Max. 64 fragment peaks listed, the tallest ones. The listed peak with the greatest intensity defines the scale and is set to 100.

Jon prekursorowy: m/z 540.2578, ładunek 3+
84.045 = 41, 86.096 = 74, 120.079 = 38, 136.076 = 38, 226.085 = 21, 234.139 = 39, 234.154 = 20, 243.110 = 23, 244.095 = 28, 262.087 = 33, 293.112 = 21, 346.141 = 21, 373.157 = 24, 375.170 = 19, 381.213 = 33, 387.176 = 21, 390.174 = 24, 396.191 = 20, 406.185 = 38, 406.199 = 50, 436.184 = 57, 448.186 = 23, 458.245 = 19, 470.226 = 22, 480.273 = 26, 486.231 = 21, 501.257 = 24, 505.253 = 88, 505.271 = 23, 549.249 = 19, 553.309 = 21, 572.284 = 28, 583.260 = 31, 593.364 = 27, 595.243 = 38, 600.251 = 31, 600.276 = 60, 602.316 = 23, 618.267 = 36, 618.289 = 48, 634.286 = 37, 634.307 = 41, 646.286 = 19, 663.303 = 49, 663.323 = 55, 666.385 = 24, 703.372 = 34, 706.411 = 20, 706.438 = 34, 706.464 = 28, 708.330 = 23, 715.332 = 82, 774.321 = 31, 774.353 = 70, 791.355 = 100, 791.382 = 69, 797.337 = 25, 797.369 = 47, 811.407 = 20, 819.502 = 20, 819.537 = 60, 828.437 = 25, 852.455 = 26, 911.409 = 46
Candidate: QNFIDPLQNLC[+57.0215]EK
How sure: highly likely
Not ruled out: none close
Modified residues: carbamidomethylation on C11
Formula: C70H111N19O23S
Calculated monoisotopic mass: 1617.7821 Da
Mass error: -18.8 ppm
Backbone bonds with an ion: 7 of 12
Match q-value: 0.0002
Taxon: Homo sapiens
Order not shown by the fragments: Q1-N2, I4-D5, N9-L10, C11-K13
Fragment annotation:
84.045 = 41 [Imm-E-H2O], 86.096 = 74 [Imm-L/I], 120.079 = 38 [Imm-F], 136.076 = 38 [n/a], 226.085 = 21 [b2-NH3], 234.139 = 39 [n/a], 234.154 = 20 [n/a], 243.110 = 23 [b2], 244.095 = 28 [n/a], 262.087 = 33 [n/a], 293.112 = 21 [n/a], 346.141 = 21 [n/a], 373.157 = 24 [b3-NH3], 375.170 = 19 [n/a], 381.213 = 33 [n/a], 387.176 = 21 [n/a], 390.174 = 24 [b3], 396.191 = 20 [y6^2], 406.185 = 38 [n/a], 406.199 = 50 [n/a], 436.184 = 57 [y3], 448.186 = 23 [n/a], 458.245 = 19 [n/a], 470.226 = 22 [n/a], 480.273 = 26 [n/a], 486.231 = 21 [b4-NH3], 501.257 = 24 [y8^2], 505.253 = 88 [n/a], 505.271 = 23 [n/a], 549.249 = 19 [n/a], 553.309 = 21 [n/a], 572.284 = 28 [n/a], 583.260 = 31 [n/a], 593.364 = 27 [n/a], 595.243 = 38 [n/a], 600.251 = 31 [n/a], 600.276 = 60 [b5-H2O], 602.316 = 23 [n/a], 618.267 = 36 [n/a], 618.289 = 48 [b5], 634.286 = 37 [n/a], 634.307 = 41 [n/a], 646.286 = 19 [y5-NH3], 663.303 = 49 [y5], 663.323 = 55 [n/a], 666.385 = 24 [n/a], 703.372 = 34 [n/a], 706.411 = 20 [n/a], 706.438 = 34 [n/a], 706.464 = 28 [n/a], 708.330 = 23 [n/a], 715.332 = 82 [b6], 774.321 = 31 [n/a], 774.353 = 70 [y6-NH3], 791.355 = 100 [n/a], 791.382 = 69 [y6], 797.337 = 25 [n/a], 797.369 = 47 [n/a], 811.407 = 20 [b7-NH3], 819.502 = 20 [n/a], 819.537 = 60 [n/a], 828.437 = 25 [b7], 852.455 = 26 [n/a], 911.409 = 46 [n/a]

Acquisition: The sample material stems from Homo sapiens. The sample: strain: 201B7 induced pluripotent stem cell line (passage 32); material: cell lysate tryptic digest. Enzyme: trypsin. Recorded on TripleTOF 5600.